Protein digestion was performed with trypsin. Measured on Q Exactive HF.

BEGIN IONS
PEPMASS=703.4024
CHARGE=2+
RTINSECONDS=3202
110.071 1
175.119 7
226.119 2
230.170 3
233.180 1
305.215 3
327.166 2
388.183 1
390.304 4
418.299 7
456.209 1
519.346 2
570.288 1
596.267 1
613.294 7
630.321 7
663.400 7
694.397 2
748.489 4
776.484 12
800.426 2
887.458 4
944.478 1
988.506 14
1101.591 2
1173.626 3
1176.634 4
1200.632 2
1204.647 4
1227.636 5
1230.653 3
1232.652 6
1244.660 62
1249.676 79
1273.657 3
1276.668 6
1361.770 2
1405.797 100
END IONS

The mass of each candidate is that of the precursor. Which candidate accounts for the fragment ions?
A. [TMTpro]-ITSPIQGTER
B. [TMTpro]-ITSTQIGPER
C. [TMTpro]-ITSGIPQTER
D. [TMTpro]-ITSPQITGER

The peptide is [TMTpro]-ITSGIPQTER (C).

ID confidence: very strong
Annotation: 175.119 -> y1+, 305.215 -> cleaved tag, 388.183 -> y3-NH3+, 390.304 -> a1+, 418.299 -> b1+, 519.346 -> b2+, 613.294 -> y5-NH3+, 630.321 -> y5+, 663.400 -> b4+, 694.397 -> precursor-H2O++, 748.489 -> a5+, 776.484 -> b5+, 800.426 -> y7+, 887.458 -> y8+, 988.506 -> y9+, 1405.797 -> precursor+